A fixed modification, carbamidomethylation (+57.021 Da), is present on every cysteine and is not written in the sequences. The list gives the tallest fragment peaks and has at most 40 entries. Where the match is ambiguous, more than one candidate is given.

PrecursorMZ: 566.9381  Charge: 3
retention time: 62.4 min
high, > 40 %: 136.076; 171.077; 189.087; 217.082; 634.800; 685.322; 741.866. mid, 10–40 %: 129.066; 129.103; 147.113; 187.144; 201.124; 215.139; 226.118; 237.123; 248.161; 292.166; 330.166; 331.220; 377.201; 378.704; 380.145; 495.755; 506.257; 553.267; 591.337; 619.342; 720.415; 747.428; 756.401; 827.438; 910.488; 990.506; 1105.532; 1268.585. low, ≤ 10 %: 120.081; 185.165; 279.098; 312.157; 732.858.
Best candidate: TDLTYDYAHLGSNTK
Est. probability: 0.99
PTMs: none
Chemical formula: C74H111N19O27
Error: +1.6 ppm
Share of listed intensity explained: 75%
Bond coverage: 11 of 14
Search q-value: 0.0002
Protein: NADH-ubiquinone oxidoreductase 75 kDa subunit, mitochondrial (WBGene00105259, A0A8R1YC82)
Protein positions: 439-453
Organism: Pristionchus pacificus
Order not shown by the fragments: T1-D2, G11-N13
Identified fragments:
147.113  y1
248.161  y2
506.257  y5
619.342  y6
756.401  y7
378.704  y7^2+
827.438  y8
990.506  y9
495.755  y9^2+
1105.532  y10
553.267  y10^2+
1268.585  y11
634.800  y11^2+
685.322  y12^2+
741.866  y13^2+
217.082  b2
330.166  b3
129.103  y1-18
732.858  y13-18^2+
312.157  b3-18
189.087  a2
187.144  internal-LT-28
215.139  internal-LT
279.098  internal-YD
380.145  internal-TYD
136.076  imm(Y)

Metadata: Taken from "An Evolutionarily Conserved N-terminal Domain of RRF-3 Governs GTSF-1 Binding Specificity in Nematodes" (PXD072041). Species in the dataset: Caenorhabditis briggsae and Pristionchus pacificus. The enzyme used for digestion was trypsin. Setup: Q Exactive Plus, HCD.